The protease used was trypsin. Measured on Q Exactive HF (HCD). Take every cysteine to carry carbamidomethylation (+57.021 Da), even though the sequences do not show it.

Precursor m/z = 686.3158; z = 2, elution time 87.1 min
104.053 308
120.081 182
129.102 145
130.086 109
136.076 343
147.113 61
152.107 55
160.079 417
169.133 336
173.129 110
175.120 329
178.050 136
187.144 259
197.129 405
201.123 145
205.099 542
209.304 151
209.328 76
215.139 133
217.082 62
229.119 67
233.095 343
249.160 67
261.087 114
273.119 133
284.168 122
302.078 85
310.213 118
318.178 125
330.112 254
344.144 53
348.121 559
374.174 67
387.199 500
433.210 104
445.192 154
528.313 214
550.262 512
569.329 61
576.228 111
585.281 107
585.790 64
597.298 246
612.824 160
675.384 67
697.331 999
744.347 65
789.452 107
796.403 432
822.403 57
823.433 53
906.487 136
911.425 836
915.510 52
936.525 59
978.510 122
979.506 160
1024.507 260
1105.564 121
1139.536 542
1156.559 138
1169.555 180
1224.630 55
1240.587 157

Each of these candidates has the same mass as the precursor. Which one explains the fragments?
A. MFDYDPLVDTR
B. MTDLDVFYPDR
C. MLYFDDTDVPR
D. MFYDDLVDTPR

Option B. Matching b and y ions: 2 for A, 12 for B, 2 for C and 2 for D.

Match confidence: 0.99
Fragment ions: y1 175.120, y3 387.199, y4 550.262, y5 697.331, y6 796.403, y7 911.425, y8 1024.507, y9 1139.536, y10 1240.587, b2 233.095, b3 348.121, b5 576.228, y2-NH3 273.119, b3-H2O 330.112, a2 205.099, internal DL-CO 201.123, internal TD 217.082, internal DL 229.119, internal DLD 344.144, internal TDLD 445.192, M immonium 104.053, F immonium 120.081, Y immonium 136.076